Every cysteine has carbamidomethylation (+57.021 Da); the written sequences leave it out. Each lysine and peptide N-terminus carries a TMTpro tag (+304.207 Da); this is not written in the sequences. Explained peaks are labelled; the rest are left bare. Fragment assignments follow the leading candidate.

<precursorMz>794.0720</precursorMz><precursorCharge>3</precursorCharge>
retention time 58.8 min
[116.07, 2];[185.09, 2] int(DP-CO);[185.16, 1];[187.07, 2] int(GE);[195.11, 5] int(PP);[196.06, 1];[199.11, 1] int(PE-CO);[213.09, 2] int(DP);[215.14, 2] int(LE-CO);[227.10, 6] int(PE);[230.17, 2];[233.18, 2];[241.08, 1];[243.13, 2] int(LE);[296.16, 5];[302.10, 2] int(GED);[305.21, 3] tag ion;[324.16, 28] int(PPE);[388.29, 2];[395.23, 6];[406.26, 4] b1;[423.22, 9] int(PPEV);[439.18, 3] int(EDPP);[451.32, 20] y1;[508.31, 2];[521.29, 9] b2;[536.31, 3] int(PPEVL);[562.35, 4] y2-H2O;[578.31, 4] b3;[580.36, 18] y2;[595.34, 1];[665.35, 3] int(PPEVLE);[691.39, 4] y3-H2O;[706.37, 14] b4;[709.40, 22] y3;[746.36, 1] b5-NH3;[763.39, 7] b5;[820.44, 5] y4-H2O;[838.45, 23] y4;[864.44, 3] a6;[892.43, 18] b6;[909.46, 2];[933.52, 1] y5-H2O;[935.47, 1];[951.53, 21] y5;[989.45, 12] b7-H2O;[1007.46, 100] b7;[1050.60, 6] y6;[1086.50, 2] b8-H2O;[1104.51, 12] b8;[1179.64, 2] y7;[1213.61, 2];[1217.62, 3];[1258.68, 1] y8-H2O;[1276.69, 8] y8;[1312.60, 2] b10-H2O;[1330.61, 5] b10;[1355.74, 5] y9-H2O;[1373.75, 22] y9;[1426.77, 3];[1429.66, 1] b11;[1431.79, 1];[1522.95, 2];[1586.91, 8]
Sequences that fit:
1. TDGQGEDPPEVLEEEK [0.99]
PTMs: only the fixed ones | Theoretical neutral mass: 2379.1939 Da | Share of listed intensity explained: 90% | Cleavages seen: 15 of 15 | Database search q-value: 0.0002 | Taxon: Rattus norvegicus | Precursor neutral mass: 2379.194 Da | Order not shown by the fragments: none

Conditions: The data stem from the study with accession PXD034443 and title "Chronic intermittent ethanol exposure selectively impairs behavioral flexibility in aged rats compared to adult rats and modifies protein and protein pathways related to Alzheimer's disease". Biological source: Rattus norvegicus. Cleavage enzyme: trypsin. Spectra from Q Exactive HF.